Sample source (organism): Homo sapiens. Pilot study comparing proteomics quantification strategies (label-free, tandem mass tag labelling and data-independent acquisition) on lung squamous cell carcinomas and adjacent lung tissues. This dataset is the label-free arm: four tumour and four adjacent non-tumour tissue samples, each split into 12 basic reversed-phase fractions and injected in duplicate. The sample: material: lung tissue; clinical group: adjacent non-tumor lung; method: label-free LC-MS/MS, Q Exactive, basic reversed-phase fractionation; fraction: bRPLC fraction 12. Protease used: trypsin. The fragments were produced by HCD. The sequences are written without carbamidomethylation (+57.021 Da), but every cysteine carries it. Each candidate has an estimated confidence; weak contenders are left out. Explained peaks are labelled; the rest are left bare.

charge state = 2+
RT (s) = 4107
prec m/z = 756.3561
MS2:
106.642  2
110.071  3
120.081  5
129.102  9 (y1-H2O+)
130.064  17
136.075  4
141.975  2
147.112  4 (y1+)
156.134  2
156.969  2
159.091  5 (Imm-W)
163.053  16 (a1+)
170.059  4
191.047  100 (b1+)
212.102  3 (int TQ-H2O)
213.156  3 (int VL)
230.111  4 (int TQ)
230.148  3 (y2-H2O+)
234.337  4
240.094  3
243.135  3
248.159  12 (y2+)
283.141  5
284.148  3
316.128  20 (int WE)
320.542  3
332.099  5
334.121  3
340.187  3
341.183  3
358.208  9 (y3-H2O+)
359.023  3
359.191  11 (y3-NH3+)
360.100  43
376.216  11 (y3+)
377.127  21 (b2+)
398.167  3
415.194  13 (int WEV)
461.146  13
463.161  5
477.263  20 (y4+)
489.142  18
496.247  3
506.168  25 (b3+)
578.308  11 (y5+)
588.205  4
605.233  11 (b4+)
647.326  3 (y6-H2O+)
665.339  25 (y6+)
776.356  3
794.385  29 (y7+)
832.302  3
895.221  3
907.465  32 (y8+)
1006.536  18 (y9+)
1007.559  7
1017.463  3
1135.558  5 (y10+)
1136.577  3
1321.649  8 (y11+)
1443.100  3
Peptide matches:
1. [Carbamyl]-M[Oxidation]WEVLESTTQTK (confident)
Error: +0.2 ppm; Share of listed intensity explained: 69%